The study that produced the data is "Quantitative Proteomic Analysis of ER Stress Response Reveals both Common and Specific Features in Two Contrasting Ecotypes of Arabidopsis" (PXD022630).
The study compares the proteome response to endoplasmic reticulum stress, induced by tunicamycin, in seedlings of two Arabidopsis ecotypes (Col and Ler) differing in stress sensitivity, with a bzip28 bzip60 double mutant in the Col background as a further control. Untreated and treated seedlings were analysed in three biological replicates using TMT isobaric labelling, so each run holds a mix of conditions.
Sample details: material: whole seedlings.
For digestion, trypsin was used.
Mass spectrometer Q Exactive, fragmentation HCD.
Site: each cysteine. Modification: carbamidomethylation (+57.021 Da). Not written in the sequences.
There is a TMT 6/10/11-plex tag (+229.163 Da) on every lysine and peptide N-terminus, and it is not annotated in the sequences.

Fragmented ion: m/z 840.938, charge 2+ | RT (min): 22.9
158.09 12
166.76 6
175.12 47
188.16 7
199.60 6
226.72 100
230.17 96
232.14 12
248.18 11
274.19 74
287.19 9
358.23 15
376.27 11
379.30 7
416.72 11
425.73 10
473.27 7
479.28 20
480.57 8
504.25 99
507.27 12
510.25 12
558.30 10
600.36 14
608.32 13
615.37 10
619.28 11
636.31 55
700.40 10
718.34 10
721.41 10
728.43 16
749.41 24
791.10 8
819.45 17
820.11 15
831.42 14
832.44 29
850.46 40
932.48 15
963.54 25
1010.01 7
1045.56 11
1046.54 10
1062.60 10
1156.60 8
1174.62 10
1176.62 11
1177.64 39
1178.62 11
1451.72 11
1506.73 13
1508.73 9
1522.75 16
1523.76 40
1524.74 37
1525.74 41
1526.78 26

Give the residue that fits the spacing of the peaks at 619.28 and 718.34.
A difference of 99.06 is observed; it matches valine (V), residue mass 99.07.

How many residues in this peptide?
14 amino acid residues.

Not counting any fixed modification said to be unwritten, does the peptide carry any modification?
Modifications to report: none.

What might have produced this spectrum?
GGYEITIVDASNGR, probability 0.99

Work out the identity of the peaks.
504.25 is y_5; 230.17 is intact tag; 636.31 is b_4; 175.12 is y_1; 850.46 is b_6; 1177.64 is b_9; 832.44 is precursor-NH3²⁺; 963.54 is b_7; 749.41 is b_5; 479.28 is a_3; 932.48 is y_9; 831.42 is y_8; 1506.73 is b_13; 608.32 is a_4; 158.09 is y_1-NH3; 507.27 is b_3; 232.14 is y_2; 1045.56 is y_10; 619.28 is y_6; 1062.60 is b_8; 718.34 is y_7; 1174.62 is y_11; 721.41 is a_5; 287.19 is b_1; 1156.60 is y_11-H2O

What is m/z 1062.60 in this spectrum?
That peak, m/z 1062.60, is b_8: the first 8 residues (GGYEITIV), charge 1+.

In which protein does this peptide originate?
Cytochrome f (petA, P56771), residues 223 to 236; it is shared, with other genes numbering 1.